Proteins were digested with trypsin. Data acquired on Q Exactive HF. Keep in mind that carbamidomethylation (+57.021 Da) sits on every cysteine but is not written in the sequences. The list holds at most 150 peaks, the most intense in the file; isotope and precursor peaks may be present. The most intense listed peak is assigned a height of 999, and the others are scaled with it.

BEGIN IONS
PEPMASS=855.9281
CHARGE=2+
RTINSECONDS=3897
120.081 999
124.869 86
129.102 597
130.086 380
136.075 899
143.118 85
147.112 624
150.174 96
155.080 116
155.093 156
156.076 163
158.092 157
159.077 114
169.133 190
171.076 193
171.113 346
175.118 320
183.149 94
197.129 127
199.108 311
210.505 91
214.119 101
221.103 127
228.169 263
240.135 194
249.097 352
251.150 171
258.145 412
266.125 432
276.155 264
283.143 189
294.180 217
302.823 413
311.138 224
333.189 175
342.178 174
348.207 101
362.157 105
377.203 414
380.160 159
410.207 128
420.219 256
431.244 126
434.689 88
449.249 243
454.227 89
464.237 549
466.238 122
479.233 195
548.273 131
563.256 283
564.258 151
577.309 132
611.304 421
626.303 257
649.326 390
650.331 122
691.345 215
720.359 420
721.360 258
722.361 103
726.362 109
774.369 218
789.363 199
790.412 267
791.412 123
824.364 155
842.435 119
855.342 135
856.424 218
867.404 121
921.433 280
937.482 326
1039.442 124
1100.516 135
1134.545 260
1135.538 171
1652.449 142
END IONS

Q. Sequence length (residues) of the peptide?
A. Residue count: 14.

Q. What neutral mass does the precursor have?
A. 1709.842 Da, obtained as 2 × (m/z − 1.00728).

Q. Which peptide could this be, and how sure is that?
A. TPIHQNVFYFSTEK
Confidence in the match: near certain, 99%

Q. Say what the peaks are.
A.
120.081 → immonium F
129.102 → y1-H2O
130.086 → y1-NH3
136.075 → immonium Y
147.112 → y1
171.113 → a2
199.108 → b2
214.119 → internal-NV
251.150 → internal-IH
258.145 → y2-H2O
266.125 → internal-HQ
276.155 → y2
283.143 → internal-FY-CO
294.180 → b3-H2O
311.138 → internal-FY
342.178 → internal-QNV
377.203 → y3
410.207 → internal-VFY
431.244 → b4-H2O
449.249 → b4
464.237 → y4
479.233 → internal-HQNV
577.309 → b5
611.304 → y5
691.345 → b6
774.369 → y6
790.412 → b7
791.412 → b7 isotope
921.433 → y7
937.482 → b8
1134.545 → y9

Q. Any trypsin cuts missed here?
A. No.

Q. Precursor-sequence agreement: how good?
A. Calculated m/z: 855.9279; error: +0.2 ppm.

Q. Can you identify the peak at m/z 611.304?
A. At m/z 611.304 the ion is y5, which denotes the last 5 residues (FSTEK), charge 1+.